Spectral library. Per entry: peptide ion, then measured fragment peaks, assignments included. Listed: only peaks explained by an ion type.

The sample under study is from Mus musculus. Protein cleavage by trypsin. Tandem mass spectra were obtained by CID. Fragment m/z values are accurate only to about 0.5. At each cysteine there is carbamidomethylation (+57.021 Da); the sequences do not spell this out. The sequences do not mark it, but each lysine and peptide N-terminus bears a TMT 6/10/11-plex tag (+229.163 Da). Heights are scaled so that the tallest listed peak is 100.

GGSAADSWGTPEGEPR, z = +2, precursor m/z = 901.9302
272.26	6	y2
403.21	6	a3
458.21	21	y4
485.33	8	b4-NH3
502.33	11	b4
684.40	18	y6
688.48	100	b6
842.47	7	y8
893.02	36	precursor-H2O++
961.50	13	b8
1115.56	92	y10
1119.53	33	b10
1284.52	7	y12-NH3
1301.59	19	y12
1345.64	39	b12
1531.79	34	b14
1628.88	14	b15
Confidence in the match: 99%

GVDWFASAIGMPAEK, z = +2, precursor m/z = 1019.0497
376.25	13	y1
501.35	73	b3
505.45	11	y2
576.33	7	y3
673.48	100	y4
687.34	22	b4
804.50	15	y5
834.52	32	b5
861.50	91	y6
862.35	12	y6 isotope
905.53	45	b6
906.50	8	b6 isotope
974.60	62	y7
1010.15	12	precursor-H2O++
1045.62	59	y8
1063.60	34	b8
1132.69	33	y9
1148.79	8	a9
1176.65	77	b9
1177.72	8	b9 isotope
1203.68	38	y10
1233.72	52	b10
1336.70	22	a11
1350.77	22	y11
1364.76	82	b11
1365.93	13	b11 isotope
1536.85	79	y12
1651.80	8	y13
1661.85	16	b14
Confidence in the match: 99%

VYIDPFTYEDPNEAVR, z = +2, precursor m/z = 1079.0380
329.39	3	b1
464.41	2	a2
492.35	8	b2
605.43	6	b3
668.34	4	y6-NH3
685.41	81	y6
686.31	4	y6 isotope
719.45	2	y12++
720.43	77	b4
721.30	5	b4 isotope
800.38	5	y7
929.46	3	y8
1070.36	15	precursor-H2O++
1092.55	2	y9
1193.58	4	y10
1210.80	2	b8-H2O
1357.72	7	b9
1419.67	2	y12-H2O
1437.71	100	y12
1438.63	6	y12 isotope
1454.72	2	b10-H2O
1472.74	73	b10
1473.79	6	b10 isotope
1552.72	9	y13
1828.78	6	y15
1983.03	3	b15
Confidence in the match: 99%